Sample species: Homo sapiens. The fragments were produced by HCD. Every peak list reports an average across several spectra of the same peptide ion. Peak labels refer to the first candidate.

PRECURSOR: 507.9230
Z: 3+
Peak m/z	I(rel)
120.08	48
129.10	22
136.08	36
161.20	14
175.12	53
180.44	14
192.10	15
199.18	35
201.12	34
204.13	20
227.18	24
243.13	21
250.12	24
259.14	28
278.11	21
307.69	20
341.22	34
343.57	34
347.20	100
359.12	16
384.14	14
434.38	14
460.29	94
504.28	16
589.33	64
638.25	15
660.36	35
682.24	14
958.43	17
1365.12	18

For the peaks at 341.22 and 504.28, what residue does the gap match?
Gap of 163.06 observed, consistent with residue mass 163.06 for tyrosine (Y).

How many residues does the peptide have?
Length: 13 residues.

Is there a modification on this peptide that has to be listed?
Negative.

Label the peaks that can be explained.
ion	m/z
y3	347.20
y4	460.29
y5	589.33
y1	175.12
immonium Y	136.08
a2	199.18
y6	660.36
b3	341.22
y2-NH3	259.14
b2	227.18
internal-NY-CO	250.12
internal-NY	278.11
internal-EL	243.13
internal-QDD	359.12
b4	504.28

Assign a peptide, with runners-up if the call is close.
{"LINYQDDAELATR": "confident, 99%"}

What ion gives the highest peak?
m/z 347.20: y3, the last 3 residues (ATR), charge 1+.

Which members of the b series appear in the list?
b2, b3 and b4.